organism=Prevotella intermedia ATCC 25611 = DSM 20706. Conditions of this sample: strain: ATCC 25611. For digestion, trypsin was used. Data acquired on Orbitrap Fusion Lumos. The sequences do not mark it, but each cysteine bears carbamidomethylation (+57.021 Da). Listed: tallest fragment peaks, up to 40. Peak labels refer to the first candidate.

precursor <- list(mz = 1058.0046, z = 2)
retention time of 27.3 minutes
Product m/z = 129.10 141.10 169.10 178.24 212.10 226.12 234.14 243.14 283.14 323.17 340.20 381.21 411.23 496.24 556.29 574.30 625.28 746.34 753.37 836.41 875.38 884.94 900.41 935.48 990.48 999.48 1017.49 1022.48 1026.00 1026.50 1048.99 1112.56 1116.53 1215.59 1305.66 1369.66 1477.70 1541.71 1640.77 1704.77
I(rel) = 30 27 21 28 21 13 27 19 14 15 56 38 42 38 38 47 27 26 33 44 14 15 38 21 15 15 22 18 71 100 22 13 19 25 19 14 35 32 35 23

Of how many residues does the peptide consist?
Its length is 18 residues.

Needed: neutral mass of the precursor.
Result 2113.995 Da; calc: (m/z − 1.00728) × 2.

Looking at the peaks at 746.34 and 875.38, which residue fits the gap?
The gap comes to 129.04. The residue that fits is glutamate (E), residue mass 129.04.

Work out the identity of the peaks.
y2+ = 234.14; y3+ = 381.21; y4+ = 496.24; y5+ = 625.28; y6+ = 753.37; y7+ = 900.41; y8+ = 999.48; y9+ = 1112.56; y11+ = 1369.66; y13+ = 1541.71; y14+ = 1704.77; y17++ = 1022.48; b2+ = 169.10; b3+ = 283.14; b4+ = 411.23; b5+ = 574.30; b7+ = 746.34; b8+ = 875.38; b10+ = 1116.53; b11+ = 1215.59; y1-H2O+ = 129.10; y7-CH4SO+ = 836.41; y8-CH4SO+ = 935.48; y11-CH4SO+ = 1305.66; y13-CH4SO+ = 1477.70; y14-CH4SO+ = 1640.77; y17-CH4SO++ = 990.48; b5-H2O+ = 556.29; a2+ = 141.10; precursor-CH4SO++ = 1026.00; precursor-H2O++ = 1048.99; internal-PN = 212.10; internal-NK = 243.14; internal-PNK = 340.20; precursor-CH4SO++ isotope = 1026.50

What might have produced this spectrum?
APNKYGDEQLVM[Oxidation]KEDFSK
ID confidence: very strong, 99%
Competing matches: none close

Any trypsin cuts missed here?
2: after K4 and K13.

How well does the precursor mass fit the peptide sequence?
The error is -2.1 ppm, given a calculated m/z of 1058.0068.

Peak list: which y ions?
y2, y3, y4, y5, y6, y7, y8, y9, y11, y13, y14 and y17.